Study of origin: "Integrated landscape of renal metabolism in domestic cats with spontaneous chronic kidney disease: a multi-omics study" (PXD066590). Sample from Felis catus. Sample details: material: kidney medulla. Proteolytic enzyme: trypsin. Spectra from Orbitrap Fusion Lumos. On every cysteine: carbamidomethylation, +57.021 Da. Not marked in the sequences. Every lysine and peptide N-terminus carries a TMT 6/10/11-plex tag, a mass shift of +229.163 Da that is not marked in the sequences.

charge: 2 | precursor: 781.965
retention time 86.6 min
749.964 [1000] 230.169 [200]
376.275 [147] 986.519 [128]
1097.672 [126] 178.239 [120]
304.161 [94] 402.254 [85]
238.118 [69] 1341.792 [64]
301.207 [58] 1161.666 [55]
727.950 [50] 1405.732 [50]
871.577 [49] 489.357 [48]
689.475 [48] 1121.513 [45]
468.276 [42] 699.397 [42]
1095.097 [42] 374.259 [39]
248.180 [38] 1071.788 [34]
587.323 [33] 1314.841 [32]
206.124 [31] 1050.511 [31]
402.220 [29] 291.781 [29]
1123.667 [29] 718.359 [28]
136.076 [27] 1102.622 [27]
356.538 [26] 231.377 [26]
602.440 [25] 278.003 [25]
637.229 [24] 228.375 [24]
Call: ATPEM(ox)VSLLK [near certain]
Mods: oxidation on M5
Molecular formula: C64[13C]8H125N13[15N]2O20S
Monoisotopic mass: 1561.9155 Da
Matched intensity: 60%
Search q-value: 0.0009
Taxon: Felis catus
Observed mass: 1561.915 Da
Stretches of unproven order: P3-V6
Ion assignments:
749.964 [1000][precursor-CH4SO^2] 230.169 [200][intact tag]
376.275 [147][y1] 986.519 [128][unknown]
1097.672 [126][y8-CH4SO] 178.239 [120][unknown]
304.161 [94][unknown] 402.254 [85][b2]
238.118 [69][unknown] 1341.792 [64][unknown]
301.207 [58][b1] 1161.666 [55][y8]
727.950 [50][unknown] 1405.732 [50][unknown]
871.577 [49][y6-CH4SO] 489.357 [48][y2]
689.475 [48][y4] 1121.513 [45][unknown]
468.276 [42][unknown] 699.397 [42][unknown]
1095.097 [42][unknown] 374.259 [39][a2]
248.180 [38][unknown] 1071.788 [34][unknown]
587.323 [33][unknown] 1314.841 [32][unknown]
206.124 [31][unknown] 1050.511 [31][unknown]
402.220 [29][unknown] 291.781 [29][unknown]
1123.667 [29][unknown] 718.359 [28][unknown]
136.076 [27][unknown] 1102.622 [27][unknown]
356.538 [26][unknown] 231.377 [26][unknown]
602.440 [25][y3] 278.003 [25][unknown]
637.229 [24][unknown] 228.375 [24][unknown]